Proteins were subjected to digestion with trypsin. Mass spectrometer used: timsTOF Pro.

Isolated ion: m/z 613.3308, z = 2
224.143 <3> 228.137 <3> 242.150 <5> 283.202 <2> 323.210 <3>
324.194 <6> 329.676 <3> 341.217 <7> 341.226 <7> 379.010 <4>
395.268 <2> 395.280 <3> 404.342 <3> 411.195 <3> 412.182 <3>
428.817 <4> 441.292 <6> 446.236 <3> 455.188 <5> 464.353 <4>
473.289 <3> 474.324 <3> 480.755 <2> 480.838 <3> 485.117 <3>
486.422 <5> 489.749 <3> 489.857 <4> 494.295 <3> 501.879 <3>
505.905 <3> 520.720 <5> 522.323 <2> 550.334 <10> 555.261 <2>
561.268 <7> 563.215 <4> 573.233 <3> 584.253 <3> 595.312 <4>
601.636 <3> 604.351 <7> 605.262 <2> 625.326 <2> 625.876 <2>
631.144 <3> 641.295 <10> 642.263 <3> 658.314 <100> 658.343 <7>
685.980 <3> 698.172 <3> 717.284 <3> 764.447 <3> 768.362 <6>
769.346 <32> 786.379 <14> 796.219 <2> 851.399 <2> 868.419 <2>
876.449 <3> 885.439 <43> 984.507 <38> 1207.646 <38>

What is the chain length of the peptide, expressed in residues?
It has 11 residues.

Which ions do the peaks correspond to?
446.236: y4, 561.268: y5 +D, 658.314: y6 +P, 786.379: y7 +Q, 885.439: y8 +V, 984.507: y9 +V, 242.150: b2 +QL, 341.217: b3 +V, 641.295: y6-NH3, 768.362: y7-H2O, 769.346: y7-NH3, 868.419: y8-NH3, 224.143: b2-H2O, 323.210: b3-H2O, 324.194: b3-NH3, 550.334: b5-H2O, 876.449: b8-H2O, 455.188: internal QPDN

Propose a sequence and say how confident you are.
QLVVQPDNQGK
Match confidence: 99%

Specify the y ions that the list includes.
y4, y5, y6, y7, y8 and y9.

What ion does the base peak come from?
Ion: y6. m/z: 658.314. Corresponds to the last 6 residues (PDNQGK), charge 1+.

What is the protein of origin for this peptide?
Thyroxine-binding globulin (A0A8C7VMW9, Oncorhynchus mykiss), residues 254 to 264 (other genes whose proteins hold it: 3).

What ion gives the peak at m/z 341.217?
Peak at m/z 341.217, assigned b3: the first 3 residues (QLV), charge 1+.